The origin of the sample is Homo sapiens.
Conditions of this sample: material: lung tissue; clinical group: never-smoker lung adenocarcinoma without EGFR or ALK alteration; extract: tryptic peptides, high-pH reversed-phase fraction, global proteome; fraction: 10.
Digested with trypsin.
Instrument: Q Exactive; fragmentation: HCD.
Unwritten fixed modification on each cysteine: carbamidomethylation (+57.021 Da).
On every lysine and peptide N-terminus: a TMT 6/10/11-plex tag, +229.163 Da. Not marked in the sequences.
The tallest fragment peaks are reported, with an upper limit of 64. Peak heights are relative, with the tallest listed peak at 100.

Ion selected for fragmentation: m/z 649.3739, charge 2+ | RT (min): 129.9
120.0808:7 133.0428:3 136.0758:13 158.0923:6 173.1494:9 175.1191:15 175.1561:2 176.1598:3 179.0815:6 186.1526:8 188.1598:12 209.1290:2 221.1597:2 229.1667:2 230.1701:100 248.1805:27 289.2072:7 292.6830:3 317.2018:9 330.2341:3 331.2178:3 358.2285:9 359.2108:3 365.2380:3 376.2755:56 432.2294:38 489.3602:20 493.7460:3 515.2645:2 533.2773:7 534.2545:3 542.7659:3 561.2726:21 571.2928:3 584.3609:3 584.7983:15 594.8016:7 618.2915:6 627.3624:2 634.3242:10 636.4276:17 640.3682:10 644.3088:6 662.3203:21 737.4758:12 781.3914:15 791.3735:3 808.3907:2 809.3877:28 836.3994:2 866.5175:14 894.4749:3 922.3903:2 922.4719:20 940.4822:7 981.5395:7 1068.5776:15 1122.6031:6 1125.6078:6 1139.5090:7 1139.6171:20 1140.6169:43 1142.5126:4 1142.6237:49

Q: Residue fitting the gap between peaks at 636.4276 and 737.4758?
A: Difference 101.0482, in line with threonine (T) (residue mass 101.0477).

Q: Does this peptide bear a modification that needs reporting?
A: Negative.

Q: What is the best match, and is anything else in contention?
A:
- SDETFLK (0.99)

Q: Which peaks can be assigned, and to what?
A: {"imm. F": 120.0808, "whole tag": 230.1701, "a1": 289.2072, "b1": 317.2018, "y1": 376.2755, "b2": 432.2294, "y2": 489.3602, "a3": 533.2773, "b3": 561.2726, "a4": 634.3242, "y3": 636.4276, "p-H2O++": 640.3682, "b4-H2O": 644.3088, "b4": 662.3203, "y4": 737.4758, "a5": 781.3914, "b5-H2O": 791.3735, "b5": 809.3877, "y5": 866.5175, "a6": 894.4749, "b6": 922.4719, "y6": 981.5395}